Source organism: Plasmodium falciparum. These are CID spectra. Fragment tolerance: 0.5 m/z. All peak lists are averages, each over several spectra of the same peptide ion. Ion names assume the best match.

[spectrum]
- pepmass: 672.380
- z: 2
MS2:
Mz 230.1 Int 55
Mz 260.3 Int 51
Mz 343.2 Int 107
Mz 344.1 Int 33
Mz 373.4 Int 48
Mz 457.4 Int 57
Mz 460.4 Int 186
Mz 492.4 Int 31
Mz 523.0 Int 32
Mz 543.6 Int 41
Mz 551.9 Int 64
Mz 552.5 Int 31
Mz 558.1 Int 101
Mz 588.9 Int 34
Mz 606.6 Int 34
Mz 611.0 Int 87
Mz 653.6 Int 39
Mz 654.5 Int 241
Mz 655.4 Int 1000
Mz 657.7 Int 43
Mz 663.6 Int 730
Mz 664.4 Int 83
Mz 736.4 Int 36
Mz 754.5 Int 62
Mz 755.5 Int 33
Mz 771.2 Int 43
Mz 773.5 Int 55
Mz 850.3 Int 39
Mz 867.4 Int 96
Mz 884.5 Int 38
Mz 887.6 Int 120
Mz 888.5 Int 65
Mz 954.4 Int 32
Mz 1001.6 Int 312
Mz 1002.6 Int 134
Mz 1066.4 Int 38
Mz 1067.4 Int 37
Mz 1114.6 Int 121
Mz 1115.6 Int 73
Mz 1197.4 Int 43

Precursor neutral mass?
In daltons, 1342.745, from (m/z − 1.00728) × 2.

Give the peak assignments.
y2 +LK at 260.3 | y3 +I at 373.4 | y4 +S at 460.4 | y7 +TVL at 773.5 | y8 +N at 887.6 | y9 +N at 1001.6 | y10 +L at 1114.6 | y10^2+ at 558.1 | b2 +ND at 230.1 | b3 +L at 343.2 | b4 +N at 457.4 | b7 +NTV at 771.2 | b8 +L at 884.5 | b7-NH3 at 754.5 | b8-NH3 at 867.4 | b9-NH3 at 954.4 | y6-H2O or b6-H2O at 654.5 | y6-NH3 or b6-NH3 at 655.4 | precursor-H2O^2+ at 663.6 | y8 isotope at 888.5 | y9 isotope at 1002.6 | y10 isotope at 1115.6

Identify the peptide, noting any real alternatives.
NDLNNTVLSILK
Confidence in the match: 0.99
Other contenders: none close

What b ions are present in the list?
b2, b3, b4, b7 and b8.

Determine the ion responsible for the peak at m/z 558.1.
m/z 558.1 corresponds to y10^2+, i.e. the last 10 residues (LNNTVLSILK), charge 2+.

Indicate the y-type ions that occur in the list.
y2, y3, y4, y7, y8, y9 and y10.